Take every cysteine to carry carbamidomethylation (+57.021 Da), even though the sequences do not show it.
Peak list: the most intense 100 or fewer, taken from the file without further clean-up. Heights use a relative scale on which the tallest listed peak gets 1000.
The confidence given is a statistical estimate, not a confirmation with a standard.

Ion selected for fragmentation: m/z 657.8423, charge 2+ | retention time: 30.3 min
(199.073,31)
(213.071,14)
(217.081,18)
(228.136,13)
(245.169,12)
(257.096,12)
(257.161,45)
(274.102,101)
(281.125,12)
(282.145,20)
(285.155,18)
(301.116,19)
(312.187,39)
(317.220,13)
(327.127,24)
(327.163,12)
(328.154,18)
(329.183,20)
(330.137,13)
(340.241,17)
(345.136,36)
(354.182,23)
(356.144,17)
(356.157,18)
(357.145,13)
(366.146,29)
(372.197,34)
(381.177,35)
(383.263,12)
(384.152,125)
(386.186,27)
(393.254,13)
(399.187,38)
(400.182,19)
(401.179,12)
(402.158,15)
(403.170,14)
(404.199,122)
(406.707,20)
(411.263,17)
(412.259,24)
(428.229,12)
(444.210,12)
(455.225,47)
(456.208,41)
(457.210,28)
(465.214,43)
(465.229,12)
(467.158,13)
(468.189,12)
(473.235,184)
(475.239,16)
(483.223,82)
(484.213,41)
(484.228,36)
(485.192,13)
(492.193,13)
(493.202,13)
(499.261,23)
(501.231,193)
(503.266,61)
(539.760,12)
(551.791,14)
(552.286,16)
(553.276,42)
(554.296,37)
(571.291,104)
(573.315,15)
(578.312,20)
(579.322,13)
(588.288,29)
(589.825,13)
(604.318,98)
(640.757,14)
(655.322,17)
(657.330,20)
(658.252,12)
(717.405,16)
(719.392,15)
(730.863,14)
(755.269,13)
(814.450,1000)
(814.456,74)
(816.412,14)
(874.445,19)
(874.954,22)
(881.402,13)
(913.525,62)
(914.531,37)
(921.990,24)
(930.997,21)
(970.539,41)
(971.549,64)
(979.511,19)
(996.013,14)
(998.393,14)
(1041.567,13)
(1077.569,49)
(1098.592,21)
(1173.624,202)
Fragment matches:
404.199 y_3 +CPK
503.266 y_4 +V
604.318 y_5 +T
717.405 y_6 +I
814.450 y_7 +P
913.525 y_8 +V
970.539 y_9 +G
1041.567 y_10 +A
1098.592 y_11 +G
217.081 b_2 +TD
274.102 b_3 +G
345.136 b_4 +A
402.158 b_5 +G
501.231 b_6 +V
386.186 y_3-H2O
199.073 b_2-H2O
327.127 b_4-H2O
384.152 b_5-H2O
483.223 b_6-H2O
473.235 a_6
228.136 internal AGV
285.155 internal GAGV
301.116 internal DGAG
411.263 internal VPIT
571.291 internal PITVC
484.228 b_6-H2O isotope
914.531 y_8 isotope
Sequences that fit:
#1 TDGAGVPITVCPK	99%
PTMs: only the fixed ones | Monoisotopic mass: 1313.6649 Da | Mass error: +3.9 ppm | Matched intensity: 59% | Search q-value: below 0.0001 | From protein: TonB-dependent receptor (CCNA_03227, A0A0H3CB54) | Protein's organism: Caulobacter vibrioides | Residues the ladder does not order: T1-D2, C11-K13

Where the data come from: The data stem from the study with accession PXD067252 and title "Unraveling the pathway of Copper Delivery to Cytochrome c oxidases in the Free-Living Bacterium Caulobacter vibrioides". The sample comes from Caulobacter vibrioides NA1000. Experimental condition: strain: NA1000; material: whole cells. Peptides were generated by digestion with trypsin. Mass spectrometer used: timsTOF Pro.